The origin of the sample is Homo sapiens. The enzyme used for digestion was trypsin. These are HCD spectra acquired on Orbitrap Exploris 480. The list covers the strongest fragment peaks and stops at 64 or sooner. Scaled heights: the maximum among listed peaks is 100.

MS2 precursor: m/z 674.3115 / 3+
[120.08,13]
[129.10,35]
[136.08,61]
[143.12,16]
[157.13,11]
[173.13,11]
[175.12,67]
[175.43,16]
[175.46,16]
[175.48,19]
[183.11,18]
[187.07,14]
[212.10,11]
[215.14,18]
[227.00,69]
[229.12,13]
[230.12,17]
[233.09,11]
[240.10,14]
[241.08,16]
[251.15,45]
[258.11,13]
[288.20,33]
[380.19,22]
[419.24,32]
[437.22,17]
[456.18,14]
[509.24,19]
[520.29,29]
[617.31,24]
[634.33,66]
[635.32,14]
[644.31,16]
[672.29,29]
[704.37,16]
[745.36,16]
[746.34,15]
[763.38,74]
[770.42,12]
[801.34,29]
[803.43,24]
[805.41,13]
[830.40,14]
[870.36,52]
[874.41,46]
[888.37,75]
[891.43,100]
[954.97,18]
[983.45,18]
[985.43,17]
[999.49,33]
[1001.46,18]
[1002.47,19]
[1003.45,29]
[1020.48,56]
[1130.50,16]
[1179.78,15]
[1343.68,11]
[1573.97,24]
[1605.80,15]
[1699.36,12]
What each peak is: [(136.08, "immonium Y"), (175.12, "y1"), (233.09, "int. TM"), (240.10, "int. EQ-H2O"), (251.15, "b2"), (258.11, "int. EQ"), (288.20, "y2"), (380.19, "b3"), (419.24, "y3"), (509.24, "b4"), (520.29, "y4"), (617.31, "y5-NH3"), (634.33, "y5"), (644.31, "a5"), (672.29, "b5"), (745.36, "y6-H2O"), (746.34, "y6-NH3"), (763.38, "y6"), (801.34, "b6"), (870.36, "b7-H2O"), (874.41, "y7-NH3"), (888.37, "b7"), (891.43, "y7"), (983.45, "b8-H2O"), (1001.46, "b8"), (1002.47, "y8-H2O"), (1003.45, "y8-NH3"), (1020.48, "y8"), (1130.50, "b9")]
Interpretation: LHEEYESLEQENTMLR 99%
PTMs: none | Elemental formula: C85H133N23O32S | Matched intensity: 64% | Protein's organism: Homo sapiens | Order not fixed by the main ion series: L1-H2